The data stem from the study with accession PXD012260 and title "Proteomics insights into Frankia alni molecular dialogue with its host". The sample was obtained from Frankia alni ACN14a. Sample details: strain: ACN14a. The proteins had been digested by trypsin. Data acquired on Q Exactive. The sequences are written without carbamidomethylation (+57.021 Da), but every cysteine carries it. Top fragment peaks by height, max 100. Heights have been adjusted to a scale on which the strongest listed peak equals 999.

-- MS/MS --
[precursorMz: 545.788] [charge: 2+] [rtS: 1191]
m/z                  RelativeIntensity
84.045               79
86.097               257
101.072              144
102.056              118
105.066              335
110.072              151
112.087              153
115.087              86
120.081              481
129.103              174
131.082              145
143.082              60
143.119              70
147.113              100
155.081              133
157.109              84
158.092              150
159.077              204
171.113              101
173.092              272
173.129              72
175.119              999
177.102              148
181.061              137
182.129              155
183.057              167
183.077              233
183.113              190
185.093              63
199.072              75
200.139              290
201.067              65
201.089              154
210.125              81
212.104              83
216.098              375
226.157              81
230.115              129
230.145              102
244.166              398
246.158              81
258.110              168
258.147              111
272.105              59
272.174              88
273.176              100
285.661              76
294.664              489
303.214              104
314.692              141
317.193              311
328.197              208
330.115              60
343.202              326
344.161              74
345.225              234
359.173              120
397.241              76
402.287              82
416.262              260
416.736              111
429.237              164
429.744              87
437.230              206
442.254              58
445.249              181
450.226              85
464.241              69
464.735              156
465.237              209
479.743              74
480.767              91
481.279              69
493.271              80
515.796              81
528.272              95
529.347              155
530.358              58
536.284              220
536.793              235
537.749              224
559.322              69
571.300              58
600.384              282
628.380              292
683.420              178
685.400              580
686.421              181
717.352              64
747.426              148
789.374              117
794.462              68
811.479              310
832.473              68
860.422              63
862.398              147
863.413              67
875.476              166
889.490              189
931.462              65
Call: SQQM[Oxidation]ALVAAR (prob. 99%)
Modifications: oxidation on M4
Formula: C44H79N15O15S
Calculated monoisotopic mass: 1089.5601 Da
Intensity explained: 26%
Cleavages seen: 8 of 9
Protein match: Beta-ketoacyl-ACP synthase II (fab, Q0RE11)
Observed mass: 1089.561 Da
Order taken from the database: S1-Q2
Identified fragments: y1 175.119, b2 216.098, y3 317.193, y8-CH4SO 811.479, y6 600.384, y4 416.262, Imm-L/I 86.097, y7-CH4SO 683.420, y8 875.476, y5 529.347, Imm-R-NH3 112.087, y1-NH3 158.092, y7 747.426, Imm-Q 101.072, y1-H2O 157.109, y2 246.158, Imm-Q-NH3 84.045, b2-NH3 199.072, b3 344.161
Looks chimeric with: EAGFGPEVKR (2+), giving b2 201.089, b3 258.110, y2 303.214, y5 628.380, y6 685.400, y7 832.473, y8 889.490